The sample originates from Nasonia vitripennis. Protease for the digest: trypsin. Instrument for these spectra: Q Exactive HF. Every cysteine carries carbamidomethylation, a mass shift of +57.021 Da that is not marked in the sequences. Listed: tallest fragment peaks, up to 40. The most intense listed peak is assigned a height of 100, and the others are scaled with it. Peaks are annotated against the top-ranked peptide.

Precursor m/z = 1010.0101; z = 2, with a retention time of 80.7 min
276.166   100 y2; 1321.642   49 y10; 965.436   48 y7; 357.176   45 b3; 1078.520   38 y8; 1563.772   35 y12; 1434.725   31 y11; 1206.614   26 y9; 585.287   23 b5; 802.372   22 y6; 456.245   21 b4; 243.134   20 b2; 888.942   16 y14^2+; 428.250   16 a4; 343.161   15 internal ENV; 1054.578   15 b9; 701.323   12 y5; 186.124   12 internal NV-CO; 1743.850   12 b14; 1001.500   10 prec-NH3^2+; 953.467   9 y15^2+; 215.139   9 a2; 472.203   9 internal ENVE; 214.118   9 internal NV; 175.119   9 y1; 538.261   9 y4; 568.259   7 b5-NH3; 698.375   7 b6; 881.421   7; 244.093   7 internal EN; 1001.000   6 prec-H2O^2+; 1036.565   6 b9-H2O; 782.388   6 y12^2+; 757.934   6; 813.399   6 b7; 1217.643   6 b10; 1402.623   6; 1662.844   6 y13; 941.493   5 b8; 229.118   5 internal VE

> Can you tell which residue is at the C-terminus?
It is arginine (R).

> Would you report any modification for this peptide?
No.

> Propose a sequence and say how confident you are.
IENVEIDKLYTYFDTR
Probability correct: 99%

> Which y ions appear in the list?
y1, y2, y4, y5, y6, y7, y8, y9, y10, y11, y12, y13, y14 and y15.